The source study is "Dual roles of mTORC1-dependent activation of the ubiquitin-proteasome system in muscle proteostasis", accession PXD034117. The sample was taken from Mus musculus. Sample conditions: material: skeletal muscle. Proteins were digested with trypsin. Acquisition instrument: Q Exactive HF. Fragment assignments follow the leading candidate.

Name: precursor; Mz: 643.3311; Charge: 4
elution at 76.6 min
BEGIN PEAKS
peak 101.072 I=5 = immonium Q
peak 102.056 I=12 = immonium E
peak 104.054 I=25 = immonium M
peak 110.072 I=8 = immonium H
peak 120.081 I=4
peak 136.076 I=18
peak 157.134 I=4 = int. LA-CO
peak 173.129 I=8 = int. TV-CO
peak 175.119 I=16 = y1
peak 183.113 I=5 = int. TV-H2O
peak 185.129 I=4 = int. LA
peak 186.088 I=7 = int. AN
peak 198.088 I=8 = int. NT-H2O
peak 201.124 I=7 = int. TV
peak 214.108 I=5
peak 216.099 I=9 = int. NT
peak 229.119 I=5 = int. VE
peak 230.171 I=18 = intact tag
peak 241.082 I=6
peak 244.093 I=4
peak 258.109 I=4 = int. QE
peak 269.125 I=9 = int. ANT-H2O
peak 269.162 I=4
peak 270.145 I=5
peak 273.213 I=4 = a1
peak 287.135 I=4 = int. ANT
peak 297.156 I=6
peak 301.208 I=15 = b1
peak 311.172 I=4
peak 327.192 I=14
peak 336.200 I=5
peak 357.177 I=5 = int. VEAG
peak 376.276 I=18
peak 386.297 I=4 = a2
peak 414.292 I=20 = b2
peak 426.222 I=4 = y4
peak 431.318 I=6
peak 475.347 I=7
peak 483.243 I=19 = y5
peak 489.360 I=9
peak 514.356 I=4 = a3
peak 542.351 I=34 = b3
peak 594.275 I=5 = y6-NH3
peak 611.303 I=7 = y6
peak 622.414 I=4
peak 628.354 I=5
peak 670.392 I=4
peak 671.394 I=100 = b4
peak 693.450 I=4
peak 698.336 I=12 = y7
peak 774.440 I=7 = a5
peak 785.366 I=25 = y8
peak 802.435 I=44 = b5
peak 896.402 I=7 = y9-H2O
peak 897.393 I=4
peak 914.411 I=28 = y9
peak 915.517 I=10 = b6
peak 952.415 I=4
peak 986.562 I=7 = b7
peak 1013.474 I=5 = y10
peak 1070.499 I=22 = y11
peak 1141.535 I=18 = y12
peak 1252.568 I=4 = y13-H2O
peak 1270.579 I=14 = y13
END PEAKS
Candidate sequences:
1. [TMT6plex]-ALQEMLANTVEAGVESSQGGGHR	99%
Mods: a TMT 6/10/11-plex tag on the N-terminus; Mass error: +7.6 ppm; Species: Mus musculus; Order taken from the database: N8-V10, G20-H22